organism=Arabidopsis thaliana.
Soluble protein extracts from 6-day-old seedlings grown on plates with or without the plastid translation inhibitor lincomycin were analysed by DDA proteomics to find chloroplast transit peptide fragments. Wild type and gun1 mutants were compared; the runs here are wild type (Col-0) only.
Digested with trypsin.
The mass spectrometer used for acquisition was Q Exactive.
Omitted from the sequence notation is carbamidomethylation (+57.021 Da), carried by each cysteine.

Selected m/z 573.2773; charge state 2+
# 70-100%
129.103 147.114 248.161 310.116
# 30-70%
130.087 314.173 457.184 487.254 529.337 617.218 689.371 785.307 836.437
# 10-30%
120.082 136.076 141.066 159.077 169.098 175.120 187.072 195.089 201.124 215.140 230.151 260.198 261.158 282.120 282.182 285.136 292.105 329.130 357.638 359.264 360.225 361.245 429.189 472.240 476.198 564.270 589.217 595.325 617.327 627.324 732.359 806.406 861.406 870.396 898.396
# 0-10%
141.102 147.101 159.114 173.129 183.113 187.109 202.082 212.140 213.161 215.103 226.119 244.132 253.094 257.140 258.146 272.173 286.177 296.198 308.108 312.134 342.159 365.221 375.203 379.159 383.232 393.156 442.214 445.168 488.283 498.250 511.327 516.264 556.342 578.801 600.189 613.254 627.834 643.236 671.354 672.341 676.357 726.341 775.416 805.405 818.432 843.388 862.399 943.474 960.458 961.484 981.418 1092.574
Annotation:
147.114	y_1
248.161	y_2
361.245	y_3
529.337	y_5
689.371	y_6
836.437	y_7
487.254	y_8²⁺
310.116	b_3
457.184	b_4
617.218	b_5
357.638	b_6²⁺
785.307	b_7
393.156	b_7²⁺
898.396	b_8
129.103	y_1-H2O
130.087	y_1-NH3
230.151	y_2-H2O
511.327	y_5-H2O
671.354	y_6-H2O
672.341	y_6-NH3
818.432	y_7-H2O
292.105	b_3-H2O
981.418	b_9-H2O
282.120	a_3
429.189	a_4
589.217	a_5
870.396	a_8
564.270	parent-H2O²⁺
141.102	internal PA-CO
169.098	internal PA
195.089	internal GH
215.140	internal LT
257.140	internal HF-CO
282.182	internal PAL
285.136	internal HF
286.177	internal ALT
308.108	internal FC
329.130	internal CPA
342.159	internal GHF
383.232	internal PALT
442.214	internal CPAL
445.168	internal HFC
476.198	internal FCPA
120.082	immonium F
Likeliest peptide: DGHFCPALTK (almost certain)
Molecular formula: C50H76N14O15S | Matched intensity: 67% | Bond coverage: 8 of 9 | Precursor neutral mass: 1144.540 Da | Residues the ladder does not order: D1-G2